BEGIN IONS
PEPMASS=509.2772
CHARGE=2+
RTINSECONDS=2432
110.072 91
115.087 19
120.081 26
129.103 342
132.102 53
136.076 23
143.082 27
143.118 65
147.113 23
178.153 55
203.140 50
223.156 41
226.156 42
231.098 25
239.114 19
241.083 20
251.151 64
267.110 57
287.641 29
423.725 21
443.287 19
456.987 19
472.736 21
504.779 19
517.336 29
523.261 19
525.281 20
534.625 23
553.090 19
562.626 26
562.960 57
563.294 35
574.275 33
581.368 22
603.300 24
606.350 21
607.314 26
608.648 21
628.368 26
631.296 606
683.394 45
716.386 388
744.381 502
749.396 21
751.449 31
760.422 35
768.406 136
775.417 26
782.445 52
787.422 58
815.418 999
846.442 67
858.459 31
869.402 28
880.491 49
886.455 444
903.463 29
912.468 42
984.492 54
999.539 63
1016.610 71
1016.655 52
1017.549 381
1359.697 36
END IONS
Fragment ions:
m/z 132.102: y1
m/z 203.140: y2
m/z 751.449: y8
m/z 880.491: y9
m/z 267.110: b2
m/z 574.275: b5
m/z 287.641: b5(2+)
m/z 631.296: b6
m/z 744.381: b7
m/z 815.418: b8
m/z 886.455: b9
m/z 239.114: a2
m/z 603.300: a6
m/z 716.386: a7
m/z 787.422: a8
m/z 858.459: a9
m/z 1017.549: precursor
m/z 115.087: AA-28 internal
m/z 143.082: AA internal
m/z 110.072: immonium H
Possible sequences: {"HEIGHGIAAI": "very strong, 99%"}
Molecular formula: C45H72N14O13
Bond coverage: 7 of 9
Protein: Membrane-bound transcription factor site-2 protease (MBTPS2, O43462)
Protein's organism: Homo sapiens
Measured neutral mass: 1016.540 Da

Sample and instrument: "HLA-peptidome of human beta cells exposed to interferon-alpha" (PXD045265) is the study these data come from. Biological source: Homo sapiens. Recorded for this sample: strain: ECN90 beta-cell line; material: pancreatic beta cells; treatment: interferon-alpha; fraction: odd HPLC fractions pool. The peptides were not produced by a protease digestion step. Instrument for these spectra: Q Exactive HF.